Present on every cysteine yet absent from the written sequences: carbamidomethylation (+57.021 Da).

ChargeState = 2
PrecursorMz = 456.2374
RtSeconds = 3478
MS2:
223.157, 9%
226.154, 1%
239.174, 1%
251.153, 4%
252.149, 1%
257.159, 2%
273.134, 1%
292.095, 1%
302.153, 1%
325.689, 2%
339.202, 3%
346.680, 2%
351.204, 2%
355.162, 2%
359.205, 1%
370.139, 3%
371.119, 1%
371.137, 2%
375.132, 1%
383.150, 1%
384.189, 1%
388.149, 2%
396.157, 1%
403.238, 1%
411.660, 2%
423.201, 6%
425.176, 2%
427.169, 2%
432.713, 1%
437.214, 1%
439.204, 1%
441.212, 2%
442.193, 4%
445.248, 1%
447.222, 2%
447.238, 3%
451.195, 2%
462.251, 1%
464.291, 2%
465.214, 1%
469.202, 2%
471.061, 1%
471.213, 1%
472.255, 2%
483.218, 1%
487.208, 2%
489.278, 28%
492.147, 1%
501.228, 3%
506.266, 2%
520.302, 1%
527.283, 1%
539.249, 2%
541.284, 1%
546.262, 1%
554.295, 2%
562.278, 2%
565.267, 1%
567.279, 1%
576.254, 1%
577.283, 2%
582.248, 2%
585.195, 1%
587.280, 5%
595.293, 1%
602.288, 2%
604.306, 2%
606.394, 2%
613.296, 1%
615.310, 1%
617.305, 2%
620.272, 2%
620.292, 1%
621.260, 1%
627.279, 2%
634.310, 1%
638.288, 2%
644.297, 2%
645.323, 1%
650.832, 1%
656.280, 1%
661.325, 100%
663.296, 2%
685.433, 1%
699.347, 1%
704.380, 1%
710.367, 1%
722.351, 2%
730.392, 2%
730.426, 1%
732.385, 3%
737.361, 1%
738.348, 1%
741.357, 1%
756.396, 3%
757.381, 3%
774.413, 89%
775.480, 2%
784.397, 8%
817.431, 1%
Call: HLGDNTVR [99%]
Molecular formula: C37H62N14O13
Monoisotopic mass: 910.4621 Da
Precursor mass error: -2.0 ppm
Backbone bonds with an ion: 6 of 7
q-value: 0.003
Specificity: one end was not made by the enzyme
Stretches of unproven order: N5-T6
Fragment matches:
223.157  a2
251.153  b2
257.159  y2-NH3
388.149  internal GDNT
423.201  b4
447.238  prec-H2O++
472.255  y4-NH3
489.278  y4
587.280  y5-NH3
604.306  y5
620.272  b6-H2O
621.260  b6-NH3
638.288  b6
644.297  y6-NH3
661.325  y6
737.361  b7
756.396  y7-H2O
757.381  y7-NH3
774.413  y7

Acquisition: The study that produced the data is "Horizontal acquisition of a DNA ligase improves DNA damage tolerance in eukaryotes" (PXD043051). The sample analysed here came from Adineta vaga. Sample conditions: material: whole animal soluble protein extract. Digest: trypsin. Recorded on timsTOF Pro.